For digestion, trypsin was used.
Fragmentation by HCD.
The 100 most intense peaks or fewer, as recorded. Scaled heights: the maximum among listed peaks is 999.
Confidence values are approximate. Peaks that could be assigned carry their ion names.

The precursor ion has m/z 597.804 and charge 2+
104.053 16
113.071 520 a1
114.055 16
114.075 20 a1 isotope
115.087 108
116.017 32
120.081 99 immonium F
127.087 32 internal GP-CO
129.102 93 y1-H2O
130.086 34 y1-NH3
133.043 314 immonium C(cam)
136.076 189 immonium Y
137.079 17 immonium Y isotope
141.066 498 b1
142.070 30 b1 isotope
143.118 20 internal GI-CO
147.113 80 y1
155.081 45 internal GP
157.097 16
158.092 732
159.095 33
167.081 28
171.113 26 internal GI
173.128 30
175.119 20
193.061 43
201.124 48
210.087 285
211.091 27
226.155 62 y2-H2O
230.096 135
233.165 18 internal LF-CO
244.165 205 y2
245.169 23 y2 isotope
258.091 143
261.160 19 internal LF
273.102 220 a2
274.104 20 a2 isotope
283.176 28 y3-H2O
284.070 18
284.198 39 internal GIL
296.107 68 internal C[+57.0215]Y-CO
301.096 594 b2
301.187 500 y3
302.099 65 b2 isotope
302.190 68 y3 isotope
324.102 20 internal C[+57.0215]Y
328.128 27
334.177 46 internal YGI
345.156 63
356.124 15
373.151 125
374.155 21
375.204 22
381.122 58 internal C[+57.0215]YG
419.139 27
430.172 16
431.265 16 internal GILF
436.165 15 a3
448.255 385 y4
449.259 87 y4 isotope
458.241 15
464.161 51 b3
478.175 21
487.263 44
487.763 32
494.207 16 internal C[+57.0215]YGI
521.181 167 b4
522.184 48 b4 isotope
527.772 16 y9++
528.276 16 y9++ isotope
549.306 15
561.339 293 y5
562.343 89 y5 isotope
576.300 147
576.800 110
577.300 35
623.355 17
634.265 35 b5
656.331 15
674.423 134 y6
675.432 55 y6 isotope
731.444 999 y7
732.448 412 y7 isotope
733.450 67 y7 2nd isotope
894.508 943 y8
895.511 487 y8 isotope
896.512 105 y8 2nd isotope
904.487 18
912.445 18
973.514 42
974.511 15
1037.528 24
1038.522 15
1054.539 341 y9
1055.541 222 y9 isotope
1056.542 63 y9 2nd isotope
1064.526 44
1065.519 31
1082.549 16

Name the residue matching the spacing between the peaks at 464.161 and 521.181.
The gap is 57.020, which matches glycine (G), residue mass 57.021.

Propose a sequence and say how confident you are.
[+43.0058]-PC[+57.0215]YGILFGPK 99%

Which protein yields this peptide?
Cysteine-rich protein 2 (CRIP2, P52943), residues 177 to 186.

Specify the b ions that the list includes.
b1, b2, b3, b4 and b5.